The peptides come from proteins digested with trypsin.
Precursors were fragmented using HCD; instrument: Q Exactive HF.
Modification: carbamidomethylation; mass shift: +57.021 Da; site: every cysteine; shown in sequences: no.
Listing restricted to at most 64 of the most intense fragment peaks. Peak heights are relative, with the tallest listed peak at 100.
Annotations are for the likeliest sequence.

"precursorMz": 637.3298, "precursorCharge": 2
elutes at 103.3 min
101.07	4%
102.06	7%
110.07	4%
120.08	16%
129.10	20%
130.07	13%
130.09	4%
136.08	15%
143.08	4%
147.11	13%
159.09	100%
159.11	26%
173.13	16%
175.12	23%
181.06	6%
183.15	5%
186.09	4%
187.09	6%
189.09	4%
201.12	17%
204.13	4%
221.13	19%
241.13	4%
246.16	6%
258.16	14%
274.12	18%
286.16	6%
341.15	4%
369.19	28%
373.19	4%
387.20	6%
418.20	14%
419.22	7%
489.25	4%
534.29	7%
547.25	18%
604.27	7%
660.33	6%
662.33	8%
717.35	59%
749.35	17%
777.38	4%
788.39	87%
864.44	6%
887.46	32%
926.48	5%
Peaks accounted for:
  102.06 E immonium
  159.09 W immonium
  173.13 a2
  175.12 y1
  201.12 b2
  258.16 internal-WV-CO
  274.12 internal-SW
  286.16 internal-WV
  369.19 b3-H2O
  373.19 internal-SWV
  387.20 b3
  418.20 y4
  547.25 y5
  660.33 y6
  717.35 y7
  788.39 y8
  887.46 y9
Top hit: LSWVAGLEGADR - 0.99
Theoretical neutral mass: 1272.6463 Da; Mass error: -0.9 ppm; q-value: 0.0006; Order not fixed by the main ion series: L1-S2, G9-D11